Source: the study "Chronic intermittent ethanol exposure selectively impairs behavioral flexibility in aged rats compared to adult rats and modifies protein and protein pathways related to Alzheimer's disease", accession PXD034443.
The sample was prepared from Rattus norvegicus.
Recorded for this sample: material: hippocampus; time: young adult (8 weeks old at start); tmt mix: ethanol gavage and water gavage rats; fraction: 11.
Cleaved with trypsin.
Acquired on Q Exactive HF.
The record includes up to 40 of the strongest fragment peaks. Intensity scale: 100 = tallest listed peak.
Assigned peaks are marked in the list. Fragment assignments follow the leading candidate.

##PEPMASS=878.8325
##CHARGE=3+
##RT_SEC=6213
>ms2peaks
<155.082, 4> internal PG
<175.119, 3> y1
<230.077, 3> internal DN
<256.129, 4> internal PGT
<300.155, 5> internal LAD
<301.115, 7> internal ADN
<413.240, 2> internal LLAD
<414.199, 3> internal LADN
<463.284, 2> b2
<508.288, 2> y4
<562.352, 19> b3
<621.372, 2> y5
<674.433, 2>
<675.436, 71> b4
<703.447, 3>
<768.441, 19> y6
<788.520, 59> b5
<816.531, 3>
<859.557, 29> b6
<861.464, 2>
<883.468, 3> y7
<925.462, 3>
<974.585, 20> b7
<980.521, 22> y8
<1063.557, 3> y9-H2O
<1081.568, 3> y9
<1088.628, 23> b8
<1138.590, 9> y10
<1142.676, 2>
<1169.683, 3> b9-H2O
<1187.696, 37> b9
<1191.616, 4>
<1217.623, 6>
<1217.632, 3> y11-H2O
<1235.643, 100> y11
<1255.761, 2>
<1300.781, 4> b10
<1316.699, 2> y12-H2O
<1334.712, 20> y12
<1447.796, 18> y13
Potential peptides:
1) (tmtpro)-GTVLLADNVIVPGTPDFLAYVR, almost certain
PTMs: a TMTpro tag on the N-terminus | Chemical formula: C116[13C]7H197N27[15N]2O34 | Monoisotopic mass: 2633.4753 Da | Share of listed intensity explained: 95% | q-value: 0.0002 | From protein: Catechol O-methyltransferase (Comt, P22734) | Taxon: Rattus norvegicus